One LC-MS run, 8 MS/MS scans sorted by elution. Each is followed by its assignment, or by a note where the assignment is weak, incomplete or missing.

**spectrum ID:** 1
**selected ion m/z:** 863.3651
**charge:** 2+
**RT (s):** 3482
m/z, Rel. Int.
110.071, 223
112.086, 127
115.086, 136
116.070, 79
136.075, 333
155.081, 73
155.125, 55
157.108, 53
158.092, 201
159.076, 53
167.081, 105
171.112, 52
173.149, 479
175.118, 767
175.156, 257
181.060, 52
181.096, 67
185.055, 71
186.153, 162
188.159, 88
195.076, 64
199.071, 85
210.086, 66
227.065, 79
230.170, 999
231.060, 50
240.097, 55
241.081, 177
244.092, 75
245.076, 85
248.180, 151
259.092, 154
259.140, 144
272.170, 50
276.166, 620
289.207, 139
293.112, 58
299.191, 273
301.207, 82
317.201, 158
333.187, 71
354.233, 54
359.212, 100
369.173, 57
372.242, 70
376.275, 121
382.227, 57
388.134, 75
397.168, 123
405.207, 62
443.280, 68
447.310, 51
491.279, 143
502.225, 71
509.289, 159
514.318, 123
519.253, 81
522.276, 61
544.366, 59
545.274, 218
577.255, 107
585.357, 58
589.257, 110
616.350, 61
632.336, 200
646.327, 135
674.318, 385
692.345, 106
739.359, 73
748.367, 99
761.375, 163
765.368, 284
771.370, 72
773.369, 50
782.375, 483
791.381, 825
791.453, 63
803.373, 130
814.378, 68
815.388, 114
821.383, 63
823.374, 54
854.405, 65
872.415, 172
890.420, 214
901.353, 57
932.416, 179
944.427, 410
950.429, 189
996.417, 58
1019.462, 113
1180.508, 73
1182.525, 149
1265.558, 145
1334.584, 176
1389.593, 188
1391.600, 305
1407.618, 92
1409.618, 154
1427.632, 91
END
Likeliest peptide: (+229.16)-S(+79.97)M(+15.99)YEEEINETR
How sure: 0.99
Other candidates: none close
Calculated mass: 1724.7167 Da; Taxon: Homo sapiens
Marked peaks:
- immonium R-NH3, 112.09
- immonium Y, 136.08
- y1-H2O+, 157.11
- y1-NH3+, 158.09
- y1+, 175.12
- intact tag, 230.17
- y2-NH3+, 259.14
- y2+, 276.17
- a1+, 369.17
- internal EEE, 388.13
- b1+, 397.17
- y3+, 405.21
- y4-NH3+, 502.23
- y4+, 519.25
- y5+, 632.34
- y6+, 761.38
- precursor-H3PO4++, 814.38
- y7-H2O+, 872.42
- y7+, 890.42
- b5-CH4SO+, 901.35
- b6-H3PO4+, 996.42
- y8+, 1019.46
- y9+, 1182.53
- y10-CH4SO+, 1265.56

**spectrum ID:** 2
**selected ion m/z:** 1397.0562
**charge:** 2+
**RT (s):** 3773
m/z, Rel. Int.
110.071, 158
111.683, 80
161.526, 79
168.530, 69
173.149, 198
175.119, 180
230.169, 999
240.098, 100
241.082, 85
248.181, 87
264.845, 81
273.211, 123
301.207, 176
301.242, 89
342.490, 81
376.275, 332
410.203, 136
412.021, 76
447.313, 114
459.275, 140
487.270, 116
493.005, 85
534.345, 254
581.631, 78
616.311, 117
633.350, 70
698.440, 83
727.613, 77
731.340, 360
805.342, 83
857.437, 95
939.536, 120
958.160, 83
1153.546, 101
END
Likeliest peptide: (+229.16)-AGEEDEGEEDS(+79.97)DS(+79.97)DYEISAK(+229.16)
How sure: 0.90
Other candidates: none close
Calculated mass: 2792.0880 Da; Taxon: Homo sapiens
Marked peaks:
- intact tag, 230.17
- a1+, 273.21
- b1+, 301.21
- y1+, 376.28
- y2+, 447.31
- a3+, 459.28
- b3+, 487.27
- y3+, 534.35
- b4+, 616.31
- b5+, 731.34
- y6+, 939.54

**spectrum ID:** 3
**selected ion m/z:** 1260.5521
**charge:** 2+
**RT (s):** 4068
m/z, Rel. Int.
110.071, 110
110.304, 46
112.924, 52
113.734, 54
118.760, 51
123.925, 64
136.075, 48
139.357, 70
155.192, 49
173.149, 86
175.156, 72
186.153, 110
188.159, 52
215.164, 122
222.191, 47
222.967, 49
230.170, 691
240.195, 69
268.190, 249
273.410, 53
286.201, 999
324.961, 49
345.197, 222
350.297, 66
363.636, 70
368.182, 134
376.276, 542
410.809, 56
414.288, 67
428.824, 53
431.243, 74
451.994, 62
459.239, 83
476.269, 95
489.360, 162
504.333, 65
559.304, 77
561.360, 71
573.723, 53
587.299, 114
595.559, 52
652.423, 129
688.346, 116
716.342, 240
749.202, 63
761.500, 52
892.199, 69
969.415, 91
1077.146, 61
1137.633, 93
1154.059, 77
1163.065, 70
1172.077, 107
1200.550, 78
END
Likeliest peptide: (+229.16)-DNQESS(+79.97)DAELSS(+79.97)SEYIK(+229.16)
How sure: 0.15
Other candidates: (+229.16)-DNQESS(+79.97)DAELS(+79.97)SSEYIK(+229.16) (0.15); (+229.16)-DNQESS(+79.97)DAELSSS(+79.97)EYIK(+229.16) (0.15); (+229.16)-DNQES(+79.97)SDAELSS(+79.97)SEYIK(+229.16) (0.15); anything else (0.40)
Marked peaks for the first candidate:
- immonium Y, 136.08
- intact tag, 230.17
- b1+, 345.20
- y1+, 376.28
- a2+, 431.24
- b2+, 459.24
- y2+, 489.36
- a3+, 559.30
- b3+, 587.30
- y3+, 652.42
- a4+, 688.35
- b4+, 716.34
- y8-H3PO4+, 1137.63

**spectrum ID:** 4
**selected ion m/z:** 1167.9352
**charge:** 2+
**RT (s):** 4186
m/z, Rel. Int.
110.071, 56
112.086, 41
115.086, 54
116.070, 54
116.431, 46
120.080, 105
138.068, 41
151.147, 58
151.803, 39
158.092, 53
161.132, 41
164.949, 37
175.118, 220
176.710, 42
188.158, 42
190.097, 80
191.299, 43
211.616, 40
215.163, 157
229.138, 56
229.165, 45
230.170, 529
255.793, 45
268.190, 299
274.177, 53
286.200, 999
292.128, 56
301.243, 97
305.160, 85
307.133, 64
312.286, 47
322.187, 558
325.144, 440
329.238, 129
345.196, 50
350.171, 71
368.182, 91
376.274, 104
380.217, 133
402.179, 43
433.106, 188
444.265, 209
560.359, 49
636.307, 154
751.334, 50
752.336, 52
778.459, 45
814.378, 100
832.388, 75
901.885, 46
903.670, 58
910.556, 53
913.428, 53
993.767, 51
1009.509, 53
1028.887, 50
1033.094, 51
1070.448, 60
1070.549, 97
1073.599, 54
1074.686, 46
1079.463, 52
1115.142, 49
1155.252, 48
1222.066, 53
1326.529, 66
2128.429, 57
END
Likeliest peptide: (+229.16)-VDS(+79.97)EGDFS(+79.97)ENDDAAGDFR
How sure: 0.90
Other candidates: none close
Calculated mass: 2333.8566 Da; Taxon: Homo sapiens
Marked peaks:
- immonium R-NH3, 112.09
- immonium F, 120.08
- y1-NH3+, 158.09
- y1+, 175.12
- intact tag, 230.17
- a1+, 301.24
- y2-NH3+, 305.16
- y2+, 322.19
- b1+, 329.24
- b2+, 444.27
- y6+, 636.31
- y7+, 751.33
- b6-H3PO4+, 814.38

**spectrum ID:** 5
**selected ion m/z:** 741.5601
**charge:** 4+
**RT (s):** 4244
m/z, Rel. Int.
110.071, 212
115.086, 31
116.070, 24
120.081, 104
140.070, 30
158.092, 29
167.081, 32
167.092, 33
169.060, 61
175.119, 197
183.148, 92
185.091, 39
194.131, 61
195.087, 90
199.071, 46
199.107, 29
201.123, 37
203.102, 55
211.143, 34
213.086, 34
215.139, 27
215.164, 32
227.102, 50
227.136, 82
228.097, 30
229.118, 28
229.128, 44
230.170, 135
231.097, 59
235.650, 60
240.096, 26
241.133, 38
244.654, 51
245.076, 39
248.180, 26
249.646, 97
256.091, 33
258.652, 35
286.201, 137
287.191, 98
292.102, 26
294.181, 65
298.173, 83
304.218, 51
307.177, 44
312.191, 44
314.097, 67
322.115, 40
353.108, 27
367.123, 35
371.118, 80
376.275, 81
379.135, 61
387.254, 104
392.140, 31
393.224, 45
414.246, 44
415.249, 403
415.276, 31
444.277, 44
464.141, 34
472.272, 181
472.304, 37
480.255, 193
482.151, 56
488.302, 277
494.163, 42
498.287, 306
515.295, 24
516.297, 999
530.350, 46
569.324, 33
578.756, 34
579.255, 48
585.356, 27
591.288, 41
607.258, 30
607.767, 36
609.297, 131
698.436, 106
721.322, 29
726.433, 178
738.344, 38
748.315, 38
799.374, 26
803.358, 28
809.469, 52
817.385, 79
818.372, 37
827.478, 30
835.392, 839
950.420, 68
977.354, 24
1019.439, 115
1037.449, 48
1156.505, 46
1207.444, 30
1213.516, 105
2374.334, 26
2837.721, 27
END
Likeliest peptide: (+229.16)-GQTPLTEGS(+79.97)EDLDGHS(+79.97)DPEESFAR
How sure: 0.98
Other candidates: none close
Calculated mass: 2962.2110 Da; Taxon: Homo sapiens
Marked peaks:
- immonium H, 110.07
- immonium F, 120.08
- y1-NH3+, 158.09
- internal GH-CO, 167.09
- y1+, 175.12
- internal PL-CO, 183.15
- internal DP-CO, 185.09
- internal GH, 195.09
- internal TP, 199.11
- internal DL-CO, 201.12
- internal TE-CO, 203.10
- internal PL, 211.14
- internal DP, 213.09
- internal LT, 215.14
- internal PE, 227.10
- internal DL, 229.12
- y2-NH3+, 229.13
- intact tag, 230.17
- internal TE, 231.10
- internal ED, 245.08
- b1+, 287.19
- internal TPL-H2O, 294.18
- internal TPL, 312.19
- a2+, 387.25
- y3+, 393.22
- b2+, 415.25
- y4+, 480.26
- a3+, 488.30
- b3-H2O+, 498.29
- b3+, 516.30
- y10-H3PO4++, 578.76
- y10-H3PO4++ isotope, 579.26
- y5-H2O+, 591.29
- y11-H3PO4++, 607.26
- y5+, 609.30
- a5+, 698.44
- b5+, 726.43
- y6+, 738.34
- b6-H2O+, 809.47
- y7-H2O+, 817.39
- y7-NH3+, 818.37
- b6+, 827.48
- y7+, 835.39
- y8+, 950.42
- y9-H3PO4+, 1019.44
- y10-H3PO4+, 1156.51
- y11-H3PO4+, 1213.52

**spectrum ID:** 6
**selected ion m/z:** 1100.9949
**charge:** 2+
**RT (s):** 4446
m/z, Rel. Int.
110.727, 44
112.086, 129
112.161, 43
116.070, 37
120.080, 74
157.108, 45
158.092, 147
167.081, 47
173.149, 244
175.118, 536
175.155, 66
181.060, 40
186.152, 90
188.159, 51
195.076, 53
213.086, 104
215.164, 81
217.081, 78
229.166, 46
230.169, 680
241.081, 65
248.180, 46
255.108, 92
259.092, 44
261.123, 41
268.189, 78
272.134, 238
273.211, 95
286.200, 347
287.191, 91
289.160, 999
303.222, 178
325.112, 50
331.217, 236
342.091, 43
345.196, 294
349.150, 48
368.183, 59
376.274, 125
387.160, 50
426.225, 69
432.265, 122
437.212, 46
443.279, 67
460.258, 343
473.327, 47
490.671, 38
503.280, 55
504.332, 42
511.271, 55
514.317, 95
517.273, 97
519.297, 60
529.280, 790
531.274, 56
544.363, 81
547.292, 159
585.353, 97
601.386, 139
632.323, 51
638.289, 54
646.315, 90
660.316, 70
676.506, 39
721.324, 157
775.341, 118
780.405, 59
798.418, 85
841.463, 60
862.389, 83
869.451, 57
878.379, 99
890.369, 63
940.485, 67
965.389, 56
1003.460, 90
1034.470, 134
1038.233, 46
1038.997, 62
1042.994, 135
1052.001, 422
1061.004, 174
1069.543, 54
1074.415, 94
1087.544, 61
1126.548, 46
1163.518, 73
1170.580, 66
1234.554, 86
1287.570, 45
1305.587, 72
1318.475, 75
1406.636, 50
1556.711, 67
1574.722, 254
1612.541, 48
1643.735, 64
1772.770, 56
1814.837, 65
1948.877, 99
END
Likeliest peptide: (+229.16)-TES(+79.97)PATAAETASEELDNR
How sure: 0.98
Other candidates: none close
Calculated mass: 2199.9736 Da; Taxon: Homo sapiens
Marked peaks:
- immonium R-NH3, 112.09
- y1-H2O+, 157.11
- y1-NH3+, 158.09
- y1+, 175.12
- internal SE, 217.08
- intact tag, 230.17
- internal EE-H2O, 241.08
- internal EE, 259.09
- y2-NH3+, 272.13
- y2+, 289.16
- a1+, 303.22
- b1+, 331.22
- y3-NH3+, 387.16
- a2+, 432.27
- b2+, 460.26
- y4+, 517.27
- b3-H3PO4+, 529.28
- y5+, 646.32
- b6-H3PO4+, 798.42
- y7+, 862.39
- b7-H3PO4+, 869.45
- b6-H2O+, 878.38
- b8-H3PO4+, 940.49
- y9+, 1034.47
- precursor-H3PO4++, 1052.00
- b9-H3PO4+, 1069.54
- y10+, 1163.52
- b10-H3PO4+, 1170.58
- y11+, 1234.55
- y12-H2O+, 1287.57
- y12+, 1305.59
- y13+, 1406.64
- y15-H2O+, 1556.71
- y15+, 1574.72
- y16-H3PO4+, 1643.74
- y17-H3PO4+, 1772.77
- b16-H3PO4+, 1814.84

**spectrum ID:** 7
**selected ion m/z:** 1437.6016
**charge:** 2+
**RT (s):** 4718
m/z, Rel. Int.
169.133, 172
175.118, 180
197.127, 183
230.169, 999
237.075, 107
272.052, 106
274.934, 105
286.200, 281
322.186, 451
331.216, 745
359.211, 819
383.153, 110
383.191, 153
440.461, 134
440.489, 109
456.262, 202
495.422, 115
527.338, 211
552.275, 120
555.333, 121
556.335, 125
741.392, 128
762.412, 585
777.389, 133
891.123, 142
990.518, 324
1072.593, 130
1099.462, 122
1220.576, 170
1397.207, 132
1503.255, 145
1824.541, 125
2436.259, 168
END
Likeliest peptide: (+229.16)-EPVADEEEEDS(+79.97)DDDVEPITEFR
How sure: 0.90
Other candidates: none close
Calculated mass: 2873.1855 Da; Taxon: Homo sapiens
Marked peaks:
- internal PV-CO, 169.13
- y1+, 175.12
- internal PV, 197.13
- intact tag, 230.17
- y2+, 322.19
- a1+, 331.22
- b1+, 359.21
- internal PVAD, 383.19
- b2+, 456.26
- a3+, 527.34
- y4+, 552.28
- b3+, 555.33
- b5+, 741.39
- y6+, 762.41
- y8+, 990.52
- y10+, 1220.58

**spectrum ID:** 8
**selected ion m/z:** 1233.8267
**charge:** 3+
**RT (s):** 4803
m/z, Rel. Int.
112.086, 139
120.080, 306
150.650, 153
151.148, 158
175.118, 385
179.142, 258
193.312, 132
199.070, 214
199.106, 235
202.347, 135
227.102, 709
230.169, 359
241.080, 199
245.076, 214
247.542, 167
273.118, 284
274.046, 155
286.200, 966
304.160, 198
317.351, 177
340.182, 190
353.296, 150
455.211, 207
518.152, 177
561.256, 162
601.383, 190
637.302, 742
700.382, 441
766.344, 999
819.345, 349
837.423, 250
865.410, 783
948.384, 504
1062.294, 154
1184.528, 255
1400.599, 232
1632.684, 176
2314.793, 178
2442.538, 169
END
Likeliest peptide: (+229.16)-YEDEVFGDSEPELDEES(+79.97)EDEVEEEQEER
How sure: 0.85
Other candidates: anything else (0.15)
Calculated mass: 3698.4519 Da; Taxon: Homo sapiens
Marked peaks:
- immonium R-NH3, 112.09
- immonium F, 120.08
- y1+, 175.12
- internal EP-CO, 199.11
- internal EP, 227.10
- intact tag, 230.17
- internal ED, 245.08
- y2+, 304.16
- internal PEL, 340.18
- internal PELD, 455.21
- y4+, 561.26
- b3+, 637.30
- b4+, 766.34
- y6+, 819.35
- b5+, 865.41
- y7+, 948.38
- b8+, 1184.53
- b10+, 1400.60

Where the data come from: The sample originates from Homo sapiens. Recorded for this sample: material: biliary tract cancer cells; strain: KKU-100; time: 15 min; extract: Fe(III)-IMAC phosphopeptide enrichment. Digestion enzyme: trypsin. Which instrument? Q Exactive.